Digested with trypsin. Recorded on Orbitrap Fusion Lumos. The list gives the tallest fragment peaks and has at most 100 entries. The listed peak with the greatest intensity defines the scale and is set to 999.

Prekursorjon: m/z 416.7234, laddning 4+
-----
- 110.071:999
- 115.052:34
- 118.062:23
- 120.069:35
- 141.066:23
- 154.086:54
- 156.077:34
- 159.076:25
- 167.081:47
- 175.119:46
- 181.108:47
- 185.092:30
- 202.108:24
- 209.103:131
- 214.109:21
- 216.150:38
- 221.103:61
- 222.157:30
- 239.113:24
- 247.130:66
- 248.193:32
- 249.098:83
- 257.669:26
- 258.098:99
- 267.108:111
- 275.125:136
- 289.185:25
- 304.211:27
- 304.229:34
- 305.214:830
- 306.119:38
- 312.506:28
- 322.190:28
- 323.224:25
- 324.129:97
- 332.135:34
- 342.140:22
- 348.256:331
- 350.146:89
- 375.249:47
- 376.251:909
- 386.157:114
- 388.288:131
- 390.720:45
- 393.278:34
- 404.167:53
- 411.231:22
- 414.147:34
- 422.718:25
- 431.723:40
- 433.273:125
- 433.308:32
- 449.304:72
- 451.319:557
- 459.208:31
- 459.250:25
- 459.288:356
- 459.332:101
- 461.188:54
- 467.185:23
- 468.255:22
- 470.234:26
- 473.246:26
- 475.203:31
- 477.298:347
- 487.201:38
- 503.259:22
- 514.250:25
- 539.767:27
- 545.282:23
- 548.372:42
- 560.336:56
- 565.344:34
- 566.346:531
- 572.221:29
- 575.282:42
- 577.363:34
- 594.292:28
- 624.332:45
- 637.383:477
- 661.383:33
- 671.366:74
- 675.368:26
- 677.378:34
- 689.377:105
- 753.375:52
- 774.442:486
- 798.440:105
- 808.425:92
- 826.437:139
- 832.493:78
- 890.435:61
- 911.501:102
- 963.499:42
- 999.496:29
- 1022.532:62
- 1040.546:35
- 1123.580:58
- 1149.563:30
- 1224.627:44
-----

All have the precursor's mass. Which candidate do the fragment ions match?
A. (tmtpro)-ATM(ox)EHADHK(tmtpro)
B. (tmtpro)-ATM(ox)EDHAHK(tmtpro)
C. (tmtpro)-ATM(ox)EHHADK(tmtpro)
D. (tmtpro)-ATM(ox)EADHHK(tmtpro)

C - (tmtpro)-ATM(ox)EHHADK(tmtpro). How many b and y ions does each candidate match? 10 for A, 8 for B, 13 for C and 8 for D.

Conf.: high, 99%
Fragment ions: 110.071 is Imm-H | 181.108 is int(HA-CO) | 209.103 is int(HA) | 239.113 is int(EH-CO) | 247.130 is int(HH-CO) | 249.098 is int(EH-H2O) | 267.108 is int(EH) | 275.125 is int(HH) | 305.214 is intact tag | 324.129 is int(HAD) | 348.256 is a1 | 376.251 is b1 | 386.157 is int(EHH-H2O) | 404.167 is int(EHH) | 414.147 is int(M(ox)EH) | 433.308 is y1-H2O | 449.304 is a2 | 451.319 is y1 | 459.288 is b2-H2O | 461.188 is int(HHAD) | 475.203 is int(EHHA) | 477.298 is b2 | 514.250 is b6 2+ | 560.336 is b3-CH4SO | 566.346 is y2 | 594.292 is y7 2+ | 624.332 is b3 | 637.383 is y3 | 689.377 is b4-CH4SO | 753.375 is b4 | 774.442 is y4 | 826.437 is b5-CH4SO | 890.435 is b5 | 911.501 is y5 | 963.499 is b6-CH4SO | 1022.532 is y6-H2O | 1040.546 is y6 | 1123.580 is y7-CH4SO | 1149.563 is b8-CH4SO | 1224.627 is y8-CH4SO